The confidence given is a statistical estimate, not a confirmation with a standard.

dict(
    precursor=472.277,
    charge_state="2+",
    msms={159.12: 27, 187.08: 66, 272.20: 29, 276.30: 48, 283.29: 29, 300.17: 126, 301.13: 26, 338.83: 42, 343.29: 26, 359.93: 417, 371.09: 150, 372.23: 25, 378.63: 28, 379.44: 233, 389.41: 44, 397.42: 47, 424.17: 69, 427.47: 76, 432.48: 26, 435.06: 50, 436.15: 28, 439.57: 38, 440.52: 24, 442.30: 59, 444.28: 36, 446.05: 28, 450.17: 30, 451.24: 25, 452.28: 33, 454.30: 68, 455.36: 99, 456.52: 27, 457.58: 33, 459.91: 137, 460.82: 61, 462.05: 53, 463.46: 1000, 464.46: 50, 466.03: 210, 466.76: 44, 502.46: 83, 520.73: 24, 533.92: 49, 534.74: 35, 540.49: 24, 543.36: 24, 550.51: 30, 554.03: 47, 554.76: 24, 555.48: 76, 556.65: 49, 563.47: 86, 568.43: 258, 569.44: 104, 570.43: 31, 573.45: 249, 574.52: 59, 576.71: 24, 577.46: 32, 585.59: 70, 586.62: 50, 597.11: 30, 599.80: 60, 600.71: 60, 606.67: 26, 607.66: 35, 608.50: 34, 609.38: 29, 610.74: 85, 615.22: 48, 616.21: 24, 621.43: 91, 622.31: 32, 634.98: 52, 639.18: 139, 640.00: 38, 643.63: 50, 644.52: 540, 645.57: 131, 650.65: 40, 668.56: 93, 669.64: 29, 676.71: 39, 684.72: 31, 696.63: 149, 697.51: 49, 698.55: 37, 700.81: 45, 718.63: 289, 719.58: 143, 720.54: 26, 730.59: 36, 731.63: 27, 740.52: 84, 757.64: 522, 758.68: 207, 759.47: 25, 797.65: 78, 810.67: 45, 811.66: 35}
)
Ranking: {"GEIAALLEK": "near certain"}
Mods: none
Calculated monoisotopic mass: 942.5386 Da
Explained intensity: 41%
Backbone bonds with an ion: 6 of 8
Measured neutral mass: 942.539 Da
Order not fixed by the main ion series: G1-E2, E8-K9
Identified fragments: 276.30 (y2), 389.41 (y3), 502.46 (y4), 573.45 (y5), 644.52 (y6), 757.64 (y7), 379.44 (y7++), 300.17 (b3), 442.30 (b5), 668.56 (b7), 740.52 (y7-NH3), 463.46 (precursor-H2O++), 574.52 (y5 isotope), 645.57 (y6 isotope), 669.64 (b7 isotope), 758.68 (y7 isotope)

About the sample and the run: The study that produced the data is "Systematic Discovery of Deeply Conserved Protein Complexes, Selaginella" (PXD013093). Sample origin: Selaginella moellendorffii. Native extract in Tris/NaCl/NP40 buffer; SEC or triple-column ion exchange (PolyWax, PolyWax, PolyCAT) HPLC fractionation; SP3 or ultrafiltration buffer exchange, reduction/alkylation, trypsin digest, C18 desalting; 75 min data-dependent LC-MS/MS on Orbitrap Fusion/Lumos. Conditions of this sample: run type: fraction series; material: green tissue; extract: native protein extract, size exclusion chromatography; fraction: SEC fraction 05. Protein digestion was performed with trypsin. Which instrument? Orbitrap Fusion Lumos. The fragment scans are low resolution (about ±0.5 m/z).